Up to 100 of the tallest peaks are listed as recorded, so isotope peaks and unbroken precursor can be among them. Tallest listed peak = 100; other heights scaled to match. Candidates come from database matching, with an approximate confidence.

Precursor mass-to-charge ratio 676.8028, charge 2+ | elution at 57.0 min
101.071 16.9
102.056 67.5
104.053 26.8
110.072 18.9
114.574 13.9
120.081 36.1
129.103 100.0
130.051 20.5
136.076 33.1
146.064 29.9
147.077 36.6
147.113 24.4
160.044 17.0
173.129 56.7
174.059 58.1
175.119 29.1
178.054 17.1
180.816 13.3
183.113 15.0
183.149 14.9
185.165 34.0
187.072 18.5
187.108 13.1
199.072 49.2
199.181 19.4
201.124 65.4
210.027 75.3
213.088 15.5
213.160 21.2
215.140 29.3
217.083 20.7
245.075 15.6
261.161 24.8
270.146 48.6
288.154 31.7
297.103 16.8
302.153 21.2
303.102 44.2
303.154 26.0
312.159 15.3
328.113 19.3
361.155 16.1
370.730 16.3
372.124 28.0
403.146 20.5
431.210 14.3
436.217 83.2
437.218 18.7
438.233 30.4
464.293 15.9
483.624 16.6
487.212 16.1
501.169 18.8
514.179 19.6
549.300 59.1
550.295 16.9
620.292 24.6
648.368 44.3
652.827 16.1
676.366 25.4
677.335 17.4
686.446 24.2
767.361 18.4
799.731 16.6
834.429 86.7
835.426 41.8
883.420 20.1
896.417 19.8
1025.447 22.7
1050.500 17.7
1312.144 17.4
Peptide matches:
- [+42.0106]-MESEGEVISSSR, probability 0.99
Formula: C53H89N15O24S | Calculated mass: 1351.5926 Da | Mass error: -1.1 ppm | Bond coverage: 7 of 11 | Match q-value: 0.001 | Protein: Uncharacterized protein (AXG93_3036s1310, A0A176W7N3) | Precursor neutral mass: 1351.591 Da | Stretches of unproven order: S3-E4, G5-E6
Marked peaks: 175.119 y_1, 436.217 y_4, 549.300 y_5, 648.368 y_6, 834.429 y_8, 1050.500 y_10, 174.059 b_1, 303.102 b_2, 372.124 b_3-H2O, 501.169 b_4-H2O, 146.064 a_1, 270.146 internal ISS-H2O, 288.154 internal ISS, 403.146 internal ESEG, 102.056 imm. E, 104.053 imm. M, 437.218 y_4 iso1, 835.426 y_8 iso1

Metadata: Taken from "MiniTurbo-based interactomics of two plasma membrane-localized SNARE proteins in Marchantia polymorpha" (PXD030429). The sample comes from Marchantia polymorpha. Digestion protease: trypsin. Acquired on Q Exactive with HCD.